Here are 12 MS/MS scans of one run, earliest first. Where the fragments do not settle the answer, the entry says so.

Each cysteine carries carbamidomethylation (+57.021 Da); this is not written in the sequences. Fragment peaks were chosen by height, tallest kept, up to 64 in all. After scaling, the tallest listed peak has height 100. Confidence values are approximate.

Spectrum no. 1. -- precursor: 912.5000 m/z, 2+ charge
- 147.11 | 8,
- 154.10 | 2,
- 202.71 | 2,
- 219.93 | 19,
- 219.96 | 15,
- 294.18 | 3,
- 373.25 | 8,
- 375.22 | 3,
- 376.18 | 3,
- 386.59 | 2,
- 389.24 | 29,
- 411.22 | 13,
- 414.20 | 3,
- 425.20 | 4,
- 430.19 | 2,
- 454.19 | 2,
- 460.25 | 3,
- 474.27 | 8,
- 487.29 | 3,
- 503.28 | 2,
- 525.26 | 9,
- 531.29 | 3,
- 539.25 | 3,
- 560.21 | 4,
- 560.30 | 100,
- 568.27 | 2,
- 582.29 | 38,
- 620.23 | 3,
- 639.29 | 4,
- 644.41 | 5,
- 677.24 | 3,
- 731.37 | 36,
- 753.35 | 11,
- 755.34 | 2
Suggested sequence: not identified

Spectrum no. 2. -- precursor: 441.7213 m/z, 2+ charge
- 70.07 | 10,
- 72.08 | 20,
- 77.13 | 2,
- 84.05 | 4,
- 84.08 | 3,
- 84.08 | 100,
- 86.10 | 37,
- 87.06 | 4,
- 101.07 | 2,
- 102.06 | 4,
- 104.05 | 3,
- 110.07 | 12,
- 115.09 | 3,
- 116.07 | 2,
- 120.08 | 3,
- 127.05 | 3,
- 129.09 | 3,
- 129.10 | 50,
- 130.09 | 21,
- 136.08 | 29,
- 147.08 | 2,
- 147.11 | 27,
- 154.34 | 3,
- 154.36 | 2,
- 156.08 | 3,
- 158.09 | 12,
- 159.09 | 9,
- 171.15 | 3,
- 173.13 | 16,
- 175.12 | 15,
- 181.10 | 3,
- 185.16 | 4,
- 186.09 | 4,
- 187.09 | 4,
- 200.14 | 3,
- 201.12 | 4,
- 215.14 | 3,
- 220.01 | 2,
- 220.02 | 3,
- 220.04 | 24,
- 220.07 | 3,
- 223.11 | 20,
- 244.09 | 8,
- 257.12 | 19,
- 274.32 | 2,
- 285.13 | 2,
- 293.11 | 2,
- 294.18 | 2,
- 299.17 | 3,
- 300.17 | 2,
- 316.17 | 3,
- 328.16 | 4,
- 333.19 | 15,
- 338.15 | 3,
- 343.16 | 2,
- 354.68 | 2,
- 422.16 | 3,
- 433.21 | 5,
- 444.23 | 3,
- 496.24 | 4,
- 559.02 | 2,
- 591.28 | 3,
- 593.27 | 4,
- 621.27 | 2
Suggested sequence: unassigned

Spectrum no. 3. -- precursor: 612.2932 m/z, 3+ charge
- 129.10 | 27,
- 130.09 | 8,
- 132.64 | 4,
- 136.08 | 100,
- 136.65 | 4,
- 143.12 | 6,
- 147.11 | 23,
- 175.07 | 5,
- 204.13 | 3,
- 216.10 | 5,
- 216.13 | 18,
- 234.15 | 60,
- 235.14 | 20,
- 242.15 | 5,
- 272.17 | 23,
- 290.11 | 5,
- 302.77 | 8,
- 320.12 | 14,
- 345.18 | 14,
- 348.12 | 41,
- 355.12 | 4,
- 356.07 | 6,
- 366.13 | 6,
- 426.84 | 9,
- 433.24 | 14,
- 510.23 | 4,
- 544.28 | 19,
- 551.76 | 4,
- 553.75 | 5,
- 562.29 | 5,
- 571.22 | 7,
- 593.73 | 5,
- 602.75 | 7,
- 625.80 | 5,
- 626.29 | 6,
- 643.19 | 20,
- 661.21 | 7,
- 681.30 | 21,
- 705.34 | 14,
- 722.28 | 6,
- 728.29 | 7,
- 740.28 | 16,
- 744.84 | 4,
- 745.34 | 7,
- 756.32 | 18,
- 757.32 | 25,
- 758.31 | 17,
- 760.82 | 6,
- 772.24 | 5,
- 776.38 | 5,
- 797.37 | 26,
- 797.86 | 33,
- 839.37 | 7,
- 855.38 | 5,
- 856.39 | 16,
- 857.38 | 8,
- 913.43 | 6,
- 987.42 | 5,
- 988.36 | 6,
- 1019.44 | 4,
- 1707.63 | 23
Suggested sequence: no confident match

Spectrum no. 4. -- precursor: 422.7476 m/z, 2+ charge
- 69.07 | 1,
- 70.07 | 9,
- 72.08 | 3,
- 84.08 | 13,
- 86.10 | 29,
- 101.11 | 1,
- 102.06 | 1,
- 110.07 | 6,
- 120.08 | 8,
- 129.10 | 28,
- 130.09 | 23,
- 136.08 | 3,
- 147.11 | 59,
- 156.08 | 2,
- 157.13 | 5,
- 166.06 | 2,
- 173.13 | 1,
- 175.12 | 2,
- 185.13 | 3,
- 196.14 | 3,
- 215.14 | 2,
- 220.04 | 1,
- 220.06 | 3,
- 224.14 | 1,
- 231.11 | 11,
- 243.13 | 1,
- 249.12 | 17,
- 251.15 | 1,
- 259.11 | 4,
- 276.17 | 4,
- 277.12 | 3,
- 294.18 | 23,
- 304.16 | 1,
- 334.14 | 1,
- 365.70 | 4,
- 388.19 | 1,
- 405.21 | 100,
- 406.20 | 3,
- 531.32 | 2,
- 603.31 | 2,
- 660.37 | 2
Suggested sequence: IAEGVVTR (very weak, 35%); else AIEVGSLR (very weak, 10%)
Peak assignments for the leading candidate:
m/z 175.12: y1
m/z 276.17: y2
m/z 531.32: y5
m/z 660.37: y6
m/z 185.13: b2
m/z 157.13: a2
m/z 72.08: immonium V
m/z 86.10: immonium L/I
m/z 102.06: immonium E

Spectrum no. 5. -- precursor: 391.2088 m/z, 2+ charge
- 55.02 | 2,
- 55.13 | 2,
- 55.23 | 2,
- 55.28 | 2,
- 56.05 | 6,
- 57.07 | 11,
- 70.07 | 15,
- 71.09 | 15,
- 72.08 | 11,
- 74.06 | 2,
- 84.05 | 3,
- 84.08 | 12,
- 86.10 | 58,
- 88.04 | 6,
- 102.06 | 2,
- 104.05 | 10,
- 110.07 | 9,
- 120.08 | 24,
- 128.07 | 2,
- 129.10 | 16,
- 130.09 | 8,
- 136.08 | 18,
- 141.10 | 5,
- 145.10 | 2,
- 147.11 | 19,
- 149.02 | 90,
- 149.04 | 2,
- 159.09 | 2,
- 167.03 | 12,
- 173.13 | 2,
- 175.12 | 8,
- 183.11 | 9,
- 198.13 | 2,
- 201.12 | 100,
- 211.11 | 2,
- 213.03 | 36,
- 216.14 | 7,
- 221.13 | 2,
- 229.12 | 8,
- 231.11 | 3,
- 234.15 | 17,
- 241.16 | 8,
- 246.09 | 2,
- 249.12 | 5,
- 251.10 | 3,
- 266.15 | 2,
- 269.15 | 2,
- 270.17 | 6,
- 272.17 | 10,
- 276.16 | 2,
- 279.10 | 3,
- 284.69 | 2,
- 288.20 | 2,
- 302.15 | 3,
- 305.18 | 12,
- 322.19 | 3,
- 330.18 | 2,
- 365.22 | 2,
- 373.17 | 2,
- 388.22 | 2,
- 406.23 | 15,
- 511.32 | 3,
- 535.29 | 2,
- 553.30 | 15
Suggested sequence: DLFTASK (strong, 90%)
Chemical formula: C35H56N8O12 | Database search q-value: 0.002
Peak assignments:
m/z 147.11: y1
m/z 234.15: y2
m/z 305.18: y3
m/z 406.23: y4
m/z 553.30: y5
m/z 229.12: b2
m/z 129.10: y1-H2O
m/z 130.09: y1-NH3
m/z 216.14: y2-H2O
m/z 388.22: y4-H2O
m/z 535.29: y5-H2O
m/z 211.11: b2-H2O
m/z 88.04: a1
m/z 201.12: a2
m/z 221.13: internal FT-CO
m/z 231.11: internal FT-H2O
m/z 249.12: internal FT
m/z 74.06: immonium T
m/z 84.08: immonium K-NH3
m/z 86.10: immonium L/I
m/z 120.08: immonium F

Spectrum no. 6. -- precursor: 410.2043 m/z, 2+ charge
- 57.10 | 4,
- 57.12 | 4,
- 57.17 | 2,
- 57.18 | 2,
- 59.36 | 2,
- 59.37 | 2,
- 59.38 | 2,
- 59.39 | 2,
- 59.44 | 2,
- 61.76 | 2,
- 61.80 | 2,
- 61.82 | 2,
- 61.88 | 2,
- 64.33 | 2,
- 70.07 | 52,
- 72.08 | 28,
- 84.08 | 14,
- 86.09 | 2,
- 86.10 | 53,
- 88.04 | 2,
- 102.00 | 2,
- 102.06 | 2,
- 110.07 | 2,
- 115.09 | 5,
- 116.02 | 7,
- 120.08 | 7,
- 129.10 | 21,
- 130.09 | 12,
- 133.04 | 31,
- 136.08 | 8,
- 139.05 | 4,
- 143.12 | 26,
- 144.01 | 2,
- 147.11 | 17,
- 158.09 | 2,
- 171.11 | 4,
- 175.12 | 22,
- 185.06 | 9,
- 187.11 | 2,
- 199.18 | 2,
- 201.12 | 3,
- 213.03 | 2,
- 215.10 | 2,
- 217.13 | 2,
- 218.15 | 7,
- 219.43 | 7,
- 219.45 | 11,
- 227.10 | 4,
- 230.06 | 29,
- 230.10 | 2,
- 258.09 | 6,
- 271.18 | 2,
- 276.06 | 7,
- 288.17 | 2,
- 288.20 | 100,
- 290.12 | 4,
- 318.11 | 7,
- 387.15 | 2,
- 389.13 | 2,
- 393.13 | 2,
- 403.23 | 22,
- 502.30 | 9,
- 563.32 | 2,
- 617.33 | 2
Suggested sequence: MADVEVR (moderate, 65%)
Peak assignments:
m/z 175.12: y1
m/z 403.23: y3
m/z 502.30: y4
m/z 617.33: y5
m/z 318.11: b3
m/z 158.09: y1-NH3
m/z 290.12: a3
m/z 72.08: immonium V
m/z 88.04: immonium D
m/z 102.06: immonium E

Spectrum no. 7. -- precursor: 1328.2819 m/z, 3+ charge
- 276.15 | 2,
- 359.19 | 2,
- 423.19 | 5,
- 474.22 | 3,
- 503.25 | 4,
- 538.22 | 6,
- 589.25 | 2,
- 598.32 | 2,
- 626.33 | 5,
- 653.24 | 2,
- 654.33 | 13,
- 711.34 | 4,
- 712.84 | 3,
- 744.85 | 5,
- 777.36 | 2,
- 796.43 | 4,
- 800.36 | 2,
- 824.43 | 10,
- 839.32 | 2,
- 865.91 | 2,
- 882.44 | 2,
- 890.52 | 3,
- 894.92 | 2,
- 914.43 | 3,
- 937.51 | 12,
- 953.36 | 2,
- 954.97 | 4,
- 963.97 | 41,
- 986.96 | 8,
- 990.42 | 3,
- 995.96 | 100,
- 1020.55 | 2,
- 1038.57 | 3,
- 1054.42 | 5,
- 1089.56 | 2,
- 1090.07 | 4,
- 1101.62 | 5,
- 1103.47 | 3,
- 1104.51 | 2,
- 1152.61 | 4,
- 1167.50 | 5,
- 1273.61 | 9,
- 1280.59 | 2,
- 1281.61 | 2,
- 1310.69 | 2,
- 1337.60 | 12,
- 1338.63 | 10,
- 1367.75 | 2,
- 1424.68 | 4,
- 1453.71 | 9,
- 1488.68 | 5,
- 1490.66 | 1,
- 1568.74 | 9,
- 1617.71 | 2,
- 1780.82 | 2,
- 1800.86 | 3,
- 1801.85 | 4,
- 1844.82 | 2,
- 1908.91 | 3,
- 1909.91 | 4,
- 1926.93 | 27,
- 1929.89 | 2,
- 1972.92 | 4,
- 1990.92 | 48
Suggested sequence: unidentified

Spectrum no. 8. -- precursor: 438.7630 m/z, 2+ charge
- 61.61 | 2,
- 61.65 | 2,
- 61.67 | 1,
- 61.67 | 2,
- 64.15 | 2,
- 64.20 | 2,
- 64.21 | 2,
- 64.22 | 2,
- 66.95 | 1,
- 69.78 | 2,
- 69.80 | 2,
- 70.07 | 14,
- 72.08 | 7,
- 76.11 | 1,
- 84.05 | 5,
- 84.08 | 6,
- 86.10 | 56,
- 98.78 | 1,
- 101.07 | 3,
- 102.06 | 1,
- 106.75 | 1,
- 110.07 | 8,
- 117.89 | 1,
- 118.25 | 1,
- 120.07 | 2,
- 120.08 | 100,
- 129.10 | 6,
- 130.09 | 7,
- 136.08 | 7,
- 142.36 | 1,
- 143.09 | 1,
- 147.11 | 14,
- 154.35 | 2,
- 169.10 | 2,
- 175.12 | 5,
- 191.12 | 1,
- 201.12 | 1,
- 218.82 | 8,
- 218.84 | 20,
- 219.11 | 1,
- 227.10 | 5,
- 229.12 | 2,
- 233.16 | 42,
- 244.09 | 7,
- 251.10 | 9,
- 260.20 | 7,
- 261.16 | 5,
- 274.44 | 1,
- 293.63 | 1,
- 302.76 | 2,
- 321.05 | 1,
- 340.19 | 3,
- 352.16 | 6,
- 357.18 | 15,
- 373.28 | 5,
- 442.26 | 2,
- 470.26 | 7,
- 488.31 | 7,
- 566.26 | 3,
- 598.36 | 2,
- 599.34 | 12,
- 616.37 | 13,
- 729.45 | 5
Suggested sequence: FLQDLLK (very strong, 98%)
Chemical formula: C42H69N9O11 | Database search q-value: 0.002
Peak assignments:
m/z 147.11: y1
m/z 260.20: y2
m/z 373.28: y3
m/z 488.31: y4
m/z 616.37: y5
m/z 729.45: y6
m/z 261.16: b2
m/z 129.10: y1-H2O
m/z 130.09: y1-NH3
m/z 598.36: y5-H2O
m/z 599.34: y5-NH3
m/z 233.16: a2
m/z 201.12: internal DL-CO
m/z 229.12: internal DL
m/z 244.09: internal QD
m/z 357.18: internal LQD
m/z 470.26: internal LQDL
m/z 84.05: immonium Q-NH3
m/z 84.08: immonium K-NH3
m/z 86.10: immonium L/I
m/z 101.07: immonium Q
m/z 120.08: immonium F

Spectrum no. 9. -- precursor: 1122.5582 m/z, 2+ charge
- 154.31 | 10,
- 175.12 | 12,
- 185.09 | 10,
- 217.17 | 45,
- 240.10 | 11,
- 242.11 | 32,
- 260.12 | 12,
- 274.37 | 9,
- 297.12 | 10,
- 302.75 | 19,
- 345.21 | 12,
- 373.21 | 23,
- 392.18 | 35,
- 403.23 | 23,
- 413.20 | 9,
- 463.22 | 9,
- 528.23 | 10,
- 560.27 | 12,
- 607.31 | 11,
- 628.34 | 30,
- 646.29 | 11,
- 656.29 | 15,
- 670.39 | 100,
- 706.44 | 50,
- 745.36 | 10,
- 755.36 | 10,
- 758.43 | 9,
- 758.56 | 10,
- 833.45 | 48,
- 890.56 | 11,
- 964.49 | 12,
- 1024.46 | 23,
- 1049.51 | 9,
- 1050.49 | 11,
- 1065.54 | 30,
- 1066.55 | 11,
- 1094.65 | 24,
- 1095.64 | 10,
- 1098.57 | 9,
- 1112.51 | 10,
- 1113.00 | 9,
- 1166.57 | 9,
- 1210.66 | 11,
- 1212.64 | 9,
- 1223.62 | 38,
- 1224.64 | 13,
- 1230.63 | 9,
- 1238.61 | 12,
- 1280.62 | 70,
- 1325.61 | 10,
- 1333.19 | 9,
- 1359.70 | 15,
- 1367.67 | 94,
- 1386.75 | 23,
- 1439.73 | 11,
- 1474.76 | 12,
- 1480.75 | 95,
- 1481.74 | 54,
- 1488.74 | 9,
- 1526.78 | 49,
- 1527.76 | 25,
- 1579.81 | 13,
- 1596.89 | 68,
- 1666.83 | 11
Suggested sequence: unidentified

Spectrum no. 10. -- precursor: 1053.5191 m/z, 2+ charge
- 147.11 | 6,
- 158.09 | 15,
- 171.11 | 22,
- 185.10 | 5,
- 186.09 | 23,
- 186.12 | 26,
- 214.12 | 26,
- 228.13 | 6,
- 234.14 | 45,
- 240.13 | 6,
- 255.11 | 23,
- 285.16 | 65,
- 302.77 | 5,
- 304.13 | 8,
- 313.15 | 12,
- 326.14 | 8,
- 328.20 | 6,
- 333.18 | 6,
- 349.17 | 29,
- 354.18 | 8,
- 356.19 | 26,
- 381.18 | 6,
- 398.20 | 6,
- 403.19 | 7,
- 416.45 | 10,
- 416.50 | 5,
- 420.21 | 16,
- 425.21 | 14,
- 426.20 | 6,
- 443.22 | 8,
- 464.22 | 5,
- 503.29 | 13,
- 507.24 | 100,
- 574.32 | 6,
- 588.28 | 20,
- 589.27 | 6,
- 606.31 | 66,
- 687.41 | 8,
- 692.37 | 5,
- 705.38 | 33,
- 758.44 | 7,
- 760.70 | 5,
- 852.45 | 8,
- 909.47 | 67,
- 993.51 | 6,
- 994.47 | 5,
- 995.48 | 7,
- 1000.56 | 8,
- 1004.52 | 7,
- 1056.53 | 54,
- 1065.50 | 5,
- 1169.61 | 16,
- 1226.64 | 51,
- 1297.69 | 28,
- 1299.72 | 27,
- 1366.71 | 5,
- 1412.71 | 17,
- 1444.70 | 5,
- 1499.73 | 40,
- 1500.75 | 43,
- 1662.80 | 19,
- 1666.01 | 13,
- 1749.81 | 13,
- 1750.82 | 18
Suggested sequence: none found
Part of the spectrum fits: AVNASYSDAGLFGFVVSADSK [z=2] - y1 147.11, b2 171.11, y2 234.14, b3 285.16, y3 349.17, b4 356.19, y4 420.21, b5 443.22, y5 507.24, y6 606.31, y7 705.38, y8 852.45, y9 909.47, y10 1056.53, y12 1226.64, y14 1412.71, y15 1499.73, y16 1662.80

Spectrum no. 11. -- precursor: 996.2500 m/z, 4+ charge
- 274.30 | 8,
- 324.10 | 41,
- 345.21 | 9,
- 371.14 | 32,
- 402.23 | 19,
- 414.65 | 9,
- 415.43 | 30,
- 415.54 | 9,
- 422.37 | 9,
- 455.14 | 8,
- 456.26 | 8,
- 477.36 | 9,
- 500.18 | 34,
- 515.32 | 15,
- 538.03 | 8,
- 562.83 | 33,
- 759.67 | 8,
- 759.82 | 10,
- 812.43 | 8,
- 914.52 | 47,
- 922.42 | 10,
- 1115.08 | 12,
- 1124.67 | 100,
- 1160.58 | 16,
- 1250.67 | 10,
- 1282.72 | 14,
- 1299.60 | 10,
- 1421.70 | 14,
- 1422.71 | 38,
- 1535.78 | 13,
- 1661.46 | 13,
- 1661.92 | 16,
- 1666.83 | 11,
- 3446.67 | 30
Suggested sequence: unidentified

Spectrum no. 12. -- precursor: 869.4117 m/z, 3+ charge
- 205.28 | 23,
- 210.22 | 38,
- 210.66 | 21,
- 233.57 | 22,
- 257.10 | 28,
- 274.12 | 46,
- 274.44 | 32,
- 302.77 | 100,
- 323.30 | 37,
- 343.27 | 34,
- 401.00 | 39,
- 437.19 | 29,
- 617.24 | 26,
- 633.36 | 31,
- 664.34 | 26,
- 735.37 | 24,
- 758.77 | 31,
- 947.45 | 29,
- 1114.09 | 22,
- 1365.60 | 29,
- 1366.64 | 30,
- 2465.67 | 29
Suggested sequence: not identified

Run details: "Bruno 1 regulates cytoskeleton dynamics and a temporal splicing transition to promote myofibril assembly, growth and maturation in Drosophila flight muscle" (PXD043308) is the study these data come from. The sample originates from Drosophila melanogaster. The sample: material: flight muscle. The protein sample was treated with trypsin for digestion. MS instrument: Q Exactive HF | fragmentation: HCD.